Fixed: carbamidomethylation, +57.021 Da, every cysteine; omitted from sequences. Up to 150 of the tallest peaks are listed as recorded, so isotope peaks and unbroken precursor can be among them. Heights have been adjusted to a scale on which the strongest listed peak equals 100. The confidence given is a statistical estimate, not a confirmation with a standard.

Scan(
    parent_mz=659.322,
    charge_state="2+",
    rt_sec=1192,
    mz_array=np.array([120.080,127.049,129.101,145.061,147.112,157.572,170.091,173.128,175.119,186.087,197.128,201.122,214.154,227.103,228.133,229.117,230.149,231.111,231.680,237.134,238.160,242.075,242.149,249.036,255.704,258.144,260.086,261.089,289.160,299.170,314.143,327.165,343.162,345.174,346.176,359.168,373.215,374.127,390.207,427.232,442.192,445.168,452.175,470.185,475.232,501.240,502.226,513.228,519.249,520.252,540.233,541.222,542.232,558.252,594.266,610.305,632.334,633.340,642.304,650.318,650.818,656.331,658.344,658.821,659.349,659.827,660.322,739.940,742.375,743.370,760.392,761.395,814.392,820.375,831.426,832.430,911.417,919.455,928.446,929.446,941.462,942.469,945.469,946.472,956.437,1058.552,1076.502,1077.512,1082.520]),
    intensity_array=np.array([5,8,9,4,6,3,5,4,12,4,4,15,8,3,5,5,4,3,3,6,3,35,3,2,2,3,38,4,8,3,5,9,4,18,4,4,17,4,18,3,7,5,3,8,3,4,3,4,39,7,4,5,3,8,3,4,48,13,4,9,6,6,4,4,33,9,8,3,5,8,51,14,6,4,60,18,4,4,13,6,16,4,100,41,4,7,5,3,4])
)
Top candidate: GSDINAQIETNR (prob. 99%)
Modified residues: none
Chemical formula: C52H88N18O22
Theoretical neutral mass: 1316.6321 Da
Share of listed intensity explained: 68%
Protein's organism: Caenorhabditis elegans
Neutral mass: 1316.629 Da
Ions assigned:
| m/z | ion |
|---|---|
| 175.119 | y1 |
| 289.160 | y2 |
| 390.207 | y3 |
| 519.249 | y4 |
| 632.334 | y5 |
| 760.392 | y6 |
| 831.426 | y7 |
| 945.469 | y8 |
| 1058.552 | y9 |
| 145.061 | b2 |
| 260.086 | b3 |
| 558.252 | b6 |
| 501.240 | y4-H2O |
| 502.226 | y4-NH3 |
| 742.375 | y6-H2O |
| 743.370 | y6-NH3 |
| 127.049 | b2-H2O |
| 242.075 | b3-H2O |
| 470.185 | b5-NH3 |
| 540.233 | b6-H2O |
| 541.222 | b6-NH3 |
| 650.318 | prec-H2O++ |
| 186.087 | internal NA |
| 201.122 | internal DI-CO |
| 214.154 | internal QI-CO |
| 228.133 | internal IN |
| 229.117 | internal DI |
| 242.149 | internal QI |
| 299.170 | internal INA |
| 314.143 | internal NAQ |
| 343.162 | internal DIN |
| 261.089 | b3 isotope |
| 520.252 | y4 isotope |
| 633.340 | y5 isotope |
| 650.818 | prec-H2O++ isotope |
| 761.395 | y6 isotope |
| 832.430 | y7 isotope |
| 946.472 | y8 isotope |

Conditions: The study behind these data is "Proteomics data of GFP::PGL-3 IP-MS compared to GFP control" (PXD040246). Species sampled: Caenorhabditis elegans. Experimental condition: material: embryos; treatment: heat stress (26 °C); extract: GFP-Trap immunoprecipitation. Digest: trypsin. Instrument used: Orbitrap Exploris 480. Fragmentation used: HCD.